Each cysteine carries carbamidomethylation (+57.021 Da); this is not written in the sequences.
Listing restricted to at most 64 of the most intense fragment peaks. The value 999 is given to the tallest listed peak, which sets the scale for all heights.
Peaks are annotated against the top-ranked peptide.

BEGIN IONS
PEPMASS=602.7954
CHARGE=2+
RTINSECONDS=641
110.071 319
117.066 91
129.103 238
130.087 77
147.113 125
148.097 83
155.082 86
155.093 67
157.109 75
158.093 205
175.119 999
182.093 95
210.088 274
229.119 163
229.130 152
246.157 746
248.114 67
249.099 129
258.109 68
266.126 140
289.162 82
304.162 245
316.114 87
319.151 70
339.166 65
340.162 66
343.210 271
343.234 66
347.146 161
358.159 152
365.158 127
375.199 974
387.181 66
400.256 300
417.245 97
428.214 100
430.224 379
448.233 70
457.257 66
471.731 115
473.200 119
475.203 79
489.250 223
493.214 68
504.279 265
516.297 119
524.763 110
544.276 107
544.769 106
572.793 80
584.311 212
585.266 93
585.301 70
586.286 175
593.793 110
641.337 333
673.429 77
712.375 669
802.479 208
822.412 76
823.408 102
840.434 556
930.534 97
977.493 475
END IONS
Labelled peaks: {"175.119": "y1", "304.162": "y2", "417.245": "y3", "504.279": "y4", "641.337": "y5", "712.375": "y6", "840.434": "y7", "977.493": "y8", "489.250": "y8 2+", "365.158": "b3", "493.214": "b4", "157.109": "y1-H2O", "158.093": "y1-NH3", "823.408": "y7-NH3", "544.276": "y9-H2O 2+", "544.769": "y9-NH3 2+", "210.088": "b2-H2O", "347.146": "b3-H2O", "475.203": "b4-H2O", "593.793": "prec-H2O 2+", "266.126": "internal-QH", "110.071": "imm(H)"}
Ranking: {"(ac)-GQHQAHSLER": "99%"}
Monoisotopic mass: 1203.5745 Da | Mass error: +1.5 ppm | Source protein: Myelin proteolipid protein (PLP1, P60201) | Location: 128-137 | Organism: Homo sapiens | Order not shown by the fragments: G1-Q2

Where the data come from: The sample was obtained from Homo sapiens. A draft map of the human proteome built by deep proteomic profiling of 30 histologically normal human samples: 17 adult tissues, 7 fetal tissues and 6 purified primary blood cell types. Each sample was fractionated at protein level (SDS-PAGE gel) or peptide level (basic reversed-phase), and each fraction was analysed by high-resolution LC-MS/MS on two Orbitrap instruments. Recorded for this sample: clinical group: histologically normal; time: adult; material: spinal cord; extract: SDS-PAGE gel protein fractionation; method: gel fractionation, LTQ Orbitrap Elite; fraction: 19. Proteolysis was carried out with trypsin. Acquired with HCD fragmentation.